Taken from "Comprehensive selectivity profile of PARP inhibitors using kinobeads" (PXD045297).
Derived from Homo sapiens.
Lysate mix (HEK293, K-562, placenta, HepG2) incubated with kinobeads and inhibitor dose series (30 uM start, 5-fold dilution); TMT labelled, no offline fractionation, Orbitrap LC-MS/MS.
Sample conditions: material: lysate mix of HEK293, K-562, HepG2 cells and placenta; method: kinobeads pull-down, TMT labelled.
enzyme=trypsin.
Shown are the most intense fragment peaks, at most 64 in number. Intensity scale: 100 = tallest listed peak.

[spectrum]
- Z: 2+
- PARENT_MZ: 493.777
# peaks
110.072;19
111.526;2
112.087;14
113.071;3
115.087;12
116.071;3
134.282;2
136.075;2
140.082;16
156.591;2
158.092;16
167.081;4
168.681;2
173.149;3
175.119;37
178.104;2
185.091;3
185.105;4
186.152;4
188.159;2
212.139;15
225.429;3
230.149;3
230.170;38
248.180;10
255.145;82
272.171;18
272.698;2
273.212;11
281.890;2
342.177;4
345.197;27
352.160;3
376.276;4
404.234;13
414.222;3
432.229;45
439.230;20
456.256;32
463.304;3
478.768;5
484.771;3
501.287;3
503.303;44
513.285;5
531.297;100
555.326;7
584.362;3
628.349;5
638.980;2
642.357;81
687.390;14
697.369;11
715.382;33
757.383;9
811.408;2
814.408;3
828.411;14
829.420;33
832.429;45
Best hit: [TMT6plex]-DSVPSPR (0.99)
Mods: a TMT 6/10/11-plex tag on the N-terminus | Monoisotopic mass: 985.5395 Da | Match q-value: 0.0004 | Cleavage: one end was not made by the enzyme
Fragment assignments:
175.119 y1
272.171 y2
456.256 y4
555.326 y5
642.357 y6
345.197 b1
432.229 b2
531.297 b3
628.349 b4
715.382 b5
158.092 y1-NH3
255.145 y2-NH3
342.177 y3-NH3
439.230 y4-NH3
414.222 b2-H2O
513.285 b3-H2O
697.369 b5-H2O
404.234 a2
503.303 a3
687.390 a5
484.771 precursor-H2O^2+
167.081 internal PS-H2O
185.091 internal PS
112.087 Imm-R-NH3
230.170 intact tag